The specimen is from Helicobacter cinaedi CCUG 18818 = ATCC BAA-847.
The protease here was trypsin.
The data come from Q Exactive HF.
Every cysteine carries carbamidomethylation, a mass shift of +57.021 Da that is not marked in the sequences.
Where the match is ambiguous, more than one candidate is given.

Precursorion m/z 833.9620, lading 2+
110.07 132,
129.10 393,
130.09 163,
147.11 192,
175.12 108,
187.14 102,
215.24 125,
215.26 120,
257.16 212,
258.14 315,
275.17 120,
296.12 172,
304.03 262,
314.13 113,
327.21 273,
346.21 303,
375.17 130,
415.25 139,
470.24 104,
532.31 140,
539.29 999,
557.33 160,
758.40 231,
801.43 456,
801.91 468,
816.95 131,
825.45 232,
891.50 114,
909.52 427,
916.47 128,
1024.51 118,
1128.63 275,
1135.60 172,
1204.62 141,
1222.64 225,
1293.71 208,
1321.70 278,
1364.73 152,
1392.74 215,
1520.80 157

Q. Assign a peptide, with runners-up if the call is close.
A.
  GLRPN(deam)LVGTPESVAQK	99%

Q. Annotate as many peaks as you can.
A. 147.11 -> y1; 275.17 -> y2; 346.21 -> y3; 532.31 -> y5; 758.40 -> y7; 916.47 -> y9; 1128.63 -> y11; 327.21 -> b3; 539.29 -> b5; 909.52 -> b9; 1135.60 -> b11; 1222.64 -> b12; 1321.70 -> b13; 1392.74 -> b14; 1520.80 -> b15; 129.10 -> y1-H2O; 130.09 -> y1-NH3; 257.16 -> y2-H2O; 258.14 -> y2-NH3; 891.50 -> b9-H2O; 1204.62 -> b12-H2O; 1293.71 -> a13; 825.45 -> p-NH3 2+; 296.12 -> int PES-H2O; 314.13 -> int PES

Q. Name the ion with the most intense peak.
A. The ion at m/z 539.29 is b5, corresponding to the first 5 residues (GLRPN), charge 1+.

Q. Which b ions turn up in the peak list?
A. b3, b5, b9, b11, b12, b13, b14 and b15.

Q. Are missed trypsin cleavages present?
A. No, none.

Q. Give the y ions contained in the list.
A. y1, y2, y3, y5, y7, y9 and y11.